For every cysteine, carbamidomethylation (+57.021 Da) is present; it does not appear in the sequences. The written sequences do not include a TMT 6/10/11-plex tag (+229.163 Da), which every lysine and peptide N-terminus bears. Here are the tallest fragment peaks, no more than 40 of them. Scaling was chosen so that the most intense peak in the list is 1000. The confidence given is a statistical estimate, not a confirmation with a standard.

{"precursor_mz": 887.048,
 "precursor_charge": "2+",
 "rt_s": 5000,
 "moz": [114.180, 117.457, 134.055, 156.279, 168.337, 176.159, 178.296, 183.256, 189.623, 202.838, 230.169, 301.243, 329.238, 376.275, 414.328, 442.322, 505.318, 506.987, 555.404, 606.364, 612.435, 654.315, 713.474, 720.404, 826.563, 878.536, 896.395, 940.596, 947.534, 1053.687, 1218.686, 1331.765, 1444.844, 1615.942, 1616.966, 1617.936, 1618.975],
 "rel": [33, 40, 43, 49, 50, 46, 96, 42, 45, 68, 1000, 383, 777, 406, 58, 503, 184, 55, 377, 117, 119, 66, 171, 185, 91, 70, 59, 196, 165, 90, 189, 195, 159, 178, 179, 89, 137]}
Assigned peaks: y1 (376.275), y2 (505.318), y3 (606.364), y4 (720.404), y6 (947.534), y9 (1218.686), y10 (1331.765), y11 (1444.844), b1 (329.238), b2 (442.322), b3 (555.404), b4 (612.435), b5 (713.474), b6 (826.563), b7 (940.596), b8 (1053.687), a1 (301.243), a2 (414.328), precursor-17^2 (878.536), tag ion (230.169)
Top candidate: VILGTLNLNTEK, high
Formula: C74[13C]8H143N17[15N]2O23; Explained intensity: 81%; Cleavages seen: 11 of 11; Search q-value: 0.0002; Species: Mus musculus; Order taken from the database: none

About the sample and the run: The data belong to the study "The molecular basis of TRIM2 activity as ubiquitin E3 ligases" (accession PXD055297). Species listed for the study: Homo sapiens and Mus musculus. Sample conditions: method: TMT isobaric labelling, high pH reversed-phase fractionation, nanoLC-MS/MS DDA; fraction: fraction 7. Digestion protease: trypsin. Spectra were acquired by HCD fragmentation.